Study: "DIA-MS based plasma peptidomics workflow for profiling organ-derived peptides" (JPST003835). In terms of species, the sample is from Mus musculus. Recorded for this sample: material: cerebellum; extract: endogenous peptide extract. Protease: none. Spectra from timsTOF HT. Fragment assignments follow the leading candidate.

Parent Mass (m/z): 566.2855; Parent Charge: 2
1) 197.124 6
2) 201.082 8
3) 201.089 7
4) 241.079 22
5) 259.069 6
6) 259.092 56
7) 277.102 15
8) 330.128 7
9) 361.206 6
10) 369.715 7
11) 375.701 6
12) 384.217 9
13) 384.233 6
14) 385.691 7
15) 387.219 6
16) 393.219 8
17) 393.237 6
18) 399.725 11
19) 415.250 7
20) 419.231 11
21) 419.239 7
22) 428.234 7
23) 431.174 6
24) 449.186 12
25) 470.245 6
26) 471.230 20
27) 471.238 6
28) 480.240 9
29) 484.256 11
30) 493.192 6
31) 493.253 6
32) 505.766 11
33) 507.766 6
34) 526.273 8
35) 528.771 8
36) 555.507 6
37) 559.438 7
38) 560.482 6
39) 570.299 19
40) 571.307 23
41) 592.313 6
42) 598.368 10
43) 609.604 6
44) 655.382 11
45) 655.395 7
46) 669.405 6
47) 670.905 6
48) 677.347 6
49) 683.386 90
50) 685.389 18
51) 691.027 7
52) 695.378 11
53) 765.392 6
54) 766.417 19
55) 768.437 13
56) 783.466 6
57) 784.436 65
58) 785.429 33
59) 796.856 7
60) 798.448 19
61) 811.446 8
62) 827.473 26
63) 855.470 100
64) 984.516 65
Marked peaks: 277.102 is y2, 449.186 is y4, 471.230 is b4, 570.299 is b5, 683.386 is b6, 784.436 is b7, 855.470 is b8, 428.234 is b8(2+), 984.516 is b9, 259.092 is y2-18, 330.128 is y3-18, 431.174 is y4-18, 766.417 is b7-18, 419.231 is b8-18(2+), 827.473 is a8, 384.233 is int. QRV
Candidate: ADQRVLTAEE [99%]
Formula: C46H78N14O19; Explained intensity: 55%; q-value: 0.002; Protein: Secretogranin-1 (Chgb, P16014); Position in protein: 643-652; Species: Mus musculus; Order taken from the database: A1-R4